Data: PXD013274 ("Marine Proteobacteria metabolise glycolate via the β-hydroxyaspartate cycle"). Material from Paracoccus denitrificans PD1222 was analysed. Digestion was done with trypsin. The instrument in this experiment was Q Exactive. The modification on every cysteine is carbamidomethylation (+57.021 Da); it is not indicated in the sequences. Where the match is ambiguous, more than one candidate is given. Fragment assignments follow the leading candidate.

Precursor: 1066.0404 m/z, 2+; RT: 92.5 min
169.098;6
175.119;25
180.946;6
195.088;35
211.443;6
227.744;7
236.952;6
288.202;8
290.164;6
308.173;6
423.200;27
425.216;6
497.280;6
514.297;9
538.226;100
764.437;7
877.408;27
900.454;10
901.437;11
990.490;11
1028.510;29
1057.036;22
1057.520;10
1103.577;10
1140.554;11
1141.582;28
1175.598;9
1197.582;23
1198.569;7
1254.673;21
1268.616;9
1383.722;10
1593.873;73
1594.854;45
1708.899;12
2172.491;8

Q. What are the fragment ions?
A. [(175.119, "y1 +R"), (288.202, "y2 +L"), (514.297, "y4 +PE"), (900.454, "y8"), (1028.510, "y10 +GA"), (1141.582, "y11 +L"), (1254.673, "y12 +I"), (1383.722, "y13 +E"), (1593.873, "y15 +PL"), (1708.899, "y16 +D"), (195.088, "b2 +HG"), (308.173, "b3 +I"), (423.200, "b4 +D"), (538.226, "b5 +D"), (877.408, "b8 +PLE"), (990.490, "b9 +I"), (1103.577, "b10 +L"), (497.280, "y4-NH3"), (290.164, "b3-H2O"), (1057.036, "precursor-H2O++"), (1057.520, "precursor-NH3++")]

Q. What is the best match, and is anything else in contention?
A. HGIDDPLEILGANGTNPELR (99%)

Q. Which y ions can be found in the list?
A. y1, y2, y4, y8, y10, y11, y12, y13, y15 and y16.

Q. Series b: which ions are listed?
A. b2, b3, b4, b5, b8, b9 and b10.

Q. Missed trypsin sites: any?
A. None.